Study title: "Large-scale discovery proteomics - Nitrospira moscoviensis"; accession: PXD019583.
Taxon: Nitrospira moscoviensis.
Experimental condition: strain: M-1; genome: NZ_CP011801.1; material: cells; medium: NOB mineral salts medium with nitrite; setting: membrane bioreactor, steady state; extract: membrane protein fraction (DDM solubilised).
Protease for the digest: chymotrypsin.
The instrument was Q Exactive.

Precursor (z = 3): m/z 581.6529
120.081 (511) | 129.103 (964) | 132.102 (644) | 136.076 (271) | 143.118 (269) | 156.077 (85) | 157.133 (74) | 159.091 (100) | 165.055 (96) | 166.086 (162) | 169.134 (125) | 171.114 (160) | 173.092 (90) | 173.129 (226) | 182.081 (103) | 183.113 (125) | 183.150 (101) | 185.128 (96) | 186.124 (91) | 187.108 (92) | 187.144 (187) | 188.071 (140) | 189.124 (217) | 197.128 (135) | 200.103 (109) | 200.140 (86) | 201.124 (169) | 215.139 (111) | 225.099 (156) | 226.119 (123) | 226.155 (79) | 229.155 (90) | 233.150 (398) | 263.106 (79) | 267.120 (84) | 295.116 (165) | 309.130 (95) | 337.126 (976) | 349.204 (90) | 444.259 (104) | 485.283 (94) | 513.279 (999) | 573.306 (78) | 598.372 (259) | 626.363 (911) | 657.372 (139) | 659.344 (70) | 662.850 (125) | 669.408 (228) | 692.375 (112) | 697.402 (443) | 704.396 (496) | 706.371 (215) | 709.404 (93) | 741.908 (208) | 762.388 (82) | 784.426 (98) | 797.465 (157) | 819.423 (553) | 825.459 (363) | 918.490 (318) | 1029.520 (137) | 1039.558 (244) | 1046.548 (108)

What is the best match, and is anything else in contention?
  RVAGELAQVDERSVTL, secure

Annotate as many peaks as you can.
513.279 → b5
626.363 → b6
132.102 → y1
819.423 → y7
704.396 → y6
697.402 → b7
233.150 → y2
825.459 → b8
918.490 → y8
143.118 → int VA-CO
598.372 → a6
1039.558 → b10
669.408 → a7
173.129 → int VT-CO
706.371 → b13++
201.124 → int VT
171.114 → int VA
797.465 → a8
1029.520 → y9-NH3
662.850 → b12++
183.113 → int VT-H2O
215.139 → y2-H2O
200.103 → int AQ
1046.548 → y9
444.259 → int RSVT
185.128 → int LA
485.283 → a5
187.108 → int SV
349.204 → b7++
157.133 → int LA-CO

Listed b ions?
b5, b6, b7, b8, b10, b12 and b13.